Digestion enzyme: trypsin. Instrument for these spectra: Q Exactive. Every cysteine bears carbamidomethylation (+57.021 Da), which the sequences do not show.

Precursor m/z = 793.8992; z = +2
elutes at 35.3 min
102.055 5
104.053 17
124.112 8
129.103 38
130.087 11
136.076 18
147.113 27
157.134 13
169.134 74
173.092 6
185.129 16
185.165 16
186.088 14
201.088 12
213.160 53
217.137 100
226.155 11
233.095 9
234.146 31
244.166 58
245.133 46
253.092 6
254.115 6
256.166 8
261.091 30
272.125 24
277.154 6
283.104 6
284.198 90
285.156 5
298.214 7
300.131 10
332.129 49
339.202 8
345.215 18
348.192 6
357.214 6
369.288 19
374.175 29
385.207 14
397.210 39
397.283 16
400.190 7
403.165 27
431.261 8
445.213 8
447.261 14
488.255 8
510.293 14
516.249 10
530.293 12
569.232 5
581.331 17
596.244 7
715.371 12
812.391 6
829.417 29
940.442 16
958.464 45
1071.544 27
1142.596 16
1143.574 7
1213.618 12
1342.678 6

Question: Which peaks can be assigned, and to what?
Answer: y1 +K at 147.11 | y2 +P at 244.17 | y3 +T at 345.22 | y5 +NA at 530.29 | y7 +GQ at 715.37 | y8 +N at 829.42 | y9 +E at 958.46 | y10 +I at 1071.54 | y11 +A at 1142.60 | y12 +A at 1213.62 | b2 +IM at 245.13 | b3 +E at 374.18 | b4 +A at 445.21 | b5 +A at 516.25 | y1-H2O at 129.10 | y1-NH3 at 130.09 | y2-H2O at 226.16 | y8-NH3 at 812.39 | y9-H2O at 940.44 | a2 at 217.14 | a5 at 488.26 | int EAA-H2O at 254.12 | int AAI at 256.17 | int EAA at 272.13 | int NGQ at 300.13 | int MEA at 332.13 | int EAAI at 385.21 | int MEAA at 403.17 | imm E at 102.06 | imm M at 104.05

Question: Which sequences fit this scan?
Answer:
* IMEAAIENGQNATPK 0.99

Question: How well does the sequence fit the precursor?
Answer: Computed m/z 793.8958, giving +4.3 ppm error.

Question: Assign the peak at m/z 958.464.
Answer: Peak m/z 958.464 -> y9: the last 9 residues (ENGQNATPK), charge 1+.

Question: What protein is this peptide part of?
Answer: Outer membrane protein beta-barrel domain-containing protein (FUT82_05695, A0AAE6M798, Treponema phagedenis), residues 249 to 263.